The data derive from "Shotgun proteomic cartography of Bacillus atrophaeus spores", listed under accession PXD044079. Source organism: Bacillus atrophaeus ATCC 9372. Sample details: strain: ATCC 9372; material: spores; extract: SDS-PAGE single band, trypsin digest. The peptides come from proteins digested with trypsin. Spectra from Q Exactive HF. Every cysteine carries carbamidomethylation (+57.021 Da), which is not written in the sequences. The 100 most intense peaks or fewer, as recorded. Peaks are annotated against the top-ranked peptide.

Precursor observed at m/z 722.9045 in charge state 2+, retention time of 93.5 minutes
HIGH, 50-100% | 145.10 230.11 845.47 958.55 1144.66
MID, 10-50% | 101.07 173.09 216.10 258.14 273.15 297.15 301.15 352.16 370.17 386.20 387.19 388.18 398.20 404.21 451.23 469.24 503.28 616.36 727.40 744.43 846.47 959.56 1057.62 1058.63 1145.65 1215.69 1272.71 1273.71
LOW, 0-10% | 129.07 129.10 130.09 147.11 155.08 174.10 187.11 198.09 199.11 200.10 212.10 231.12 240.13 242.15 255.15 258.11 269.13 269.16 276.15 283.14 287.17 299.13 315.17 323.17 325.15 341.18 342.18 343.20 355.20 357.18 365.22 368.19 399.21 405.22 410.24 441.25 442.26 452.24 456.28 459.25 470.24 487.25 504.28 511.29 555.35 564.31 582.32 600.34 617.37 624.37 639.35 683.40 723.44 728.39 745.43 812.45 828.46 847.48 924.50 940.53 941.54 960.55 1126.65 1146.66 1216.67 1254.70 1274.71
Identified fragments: {"147.11": "y1", "276.15": "y2", "404.21": "y3", "503.28": "y4", "616.36": "y5", "744.43": "y6", "845.47": "y7", "958.55": "y8", "1057.62": "y9", "1144.66": "y10", "1215.69": "y11", "1272.71": "y12", "173.09": "b2", "230.11": "b3", "301.15": "b4", "388.18": "b5", "487.25": "b6", "600.34": "b7", "129.10": "y1-H2O", "130.09": "y1-NH3", "258.14": "y2-H2O", "386.20": "y3-H2O", "387.19": "y3-NH3", "727.40": "y6-NH3", "1126.65": "y10-H2O", "564.31": "y10-NH3²⁺", "1254.70": "y12-H2O", "155.08": "b2-H2O", "212.10": "b3-H2O", "283.14": "b4-H2O", "370.17": "b5-H2O", "469.24": "b6-H2O", "582.32": "b7-H2O", "924.50": "b10-H2O", "145.10": "a2", "273.15": "a4", "459.25": "a6", "129.07": "int AG", "187.11": "int SV", "198.09": "int GAS-H2O", "200.10": "int AGA", "216.10": "int GAS", "242.15": "int QL", "315.17": "int GASV", "343.20": "int LTQ", "357.18": "int VQE", "442.26": "int VLTQ", "456.28": "int LTQL", "101.07": "Imm-Q", "174.10": "b2 isotope", "231.12": "b3 isotope", "405.22": "y3 isotope", "470.24": "b6-H2O isotope", "504.28": "y4 isotope", "617.37": "y5 isotope", "728.39": "y6-NH3 isotope", "745.43": "y6 isotope", "846.47": "y7 isotope", "847.48": "y7 2nd isotope", "959.56": "y8 isotope", "960.55": "y8 2nd isotope", "1058.63": "y9 isotope", "1145.65": "y10 isotope", "1146.66": "y10 2nd isotope", "1273.71": "y12 isotope", "1274.71": "y12 2nd isotope"}
Top candidate: TAGASVLTQLVQEK - 0.99
Mods: none
Elemental formula: C62H109N17O22
Theoretical neutral mass: 1443.7933 Da
Error: +0.8 ppm
Bonds covered: 12 of 13
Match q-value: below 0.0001
Source protein: Foldase protein PrsA (prsA, A0ABM5LUI5)
Organism: Bacillus atrophaeus